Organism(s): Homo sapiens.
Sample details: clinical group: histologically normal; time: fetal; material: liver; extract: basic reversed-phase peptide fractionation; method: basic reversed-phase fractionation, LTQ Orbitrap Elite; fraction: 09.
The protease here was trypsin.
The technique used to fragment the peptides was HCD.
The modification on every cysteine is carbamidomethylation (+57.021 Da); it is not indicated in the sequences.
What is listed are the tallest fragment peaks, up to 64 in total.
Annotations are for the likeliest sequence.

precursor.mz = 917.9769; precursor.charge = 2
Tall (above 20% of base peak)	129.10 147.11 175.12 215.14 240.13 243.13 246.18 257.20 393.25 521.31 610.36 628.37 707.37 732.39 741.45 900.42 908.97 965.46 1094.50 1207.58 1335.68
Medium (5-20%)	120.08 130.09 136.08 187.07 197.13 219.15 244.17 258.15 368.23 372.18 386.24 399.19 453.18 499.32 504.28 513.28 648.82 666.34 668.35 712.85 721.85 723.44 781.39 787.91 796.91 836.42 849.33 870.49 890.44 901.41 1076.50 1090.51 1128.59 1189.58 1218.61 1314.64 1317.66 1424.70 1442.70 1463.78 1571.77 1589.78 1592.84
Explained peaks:
| m/z | ion |
|---|---|
| 129.10 | y1-H2O+ |
| 1207.58 | y10+ |
| 240.13 | internal EK-H2O |
| 1335.68 | y11+ |
| 215.14 | a2+ |
| 1094.50 | y9+ |
| 908.97 | prec-H2O++ |
| 965.46 | y8+ |
| 393.25 | y3+ |
| 243.13 | b2+ |
| 246.18 | y2+ |
| 147.11 | y1+ |
| 732.39 | y12++ |
| 610.36 | b5-H2O+ |
| 628.37 | b5+ |
| 521.31 | y4+ |
| 741.45 | b6+ |
| 257.20 | internal KK |
| 707.37 | y6+ |
| 836.42 | y7+ |
| 120.08 | imm(F) |
| 258.15 | internal EK |
| 1463.78 | y12+ |
| 1442.70 | b12+ |
| 130.09 | y1-NH3+ |
| 721.85 | b12++ |
| 1317.66 | y11-H2O+ |
| 712.85 | b12-H2O++ |
| 723.44 | b6-H2O+ |
| 1314.64 | b11+ |
| 372.18 | b3+ |
| 1589.78 | b13+ |
| 870.49 | b7+ |
| 668.35 | y11++ |
| 796.91 | y13++ |
| 648.82 | b11-H2O++ |
| 1424.70 | b12-H2O+ |
| 787.91 | y13-H2O++ |
| 499.32 | internal IEKK |
| 187.07 | internal EG |
| 1571.77 | b13-H2O+ |
| 1076.50 | y9-H2O+ |
| 504.28 | y4-NH3+ |
| 1128.59 | b9+ |
| 1189.58 | y10-H2O+ |
| 386.24 | internal EKK |
| 368.23 | internal EKK-H2O |
Possible peptides:
* EIEKKLEEEGEQFVK, very high, 99%
PTMs: none
Calculated monoisotopic mass: 1833.9360 Da
Intensity explained: 85%
From protein: Sterol carrier protein 2 (SCP2, P22307)
Position in protein: 439-453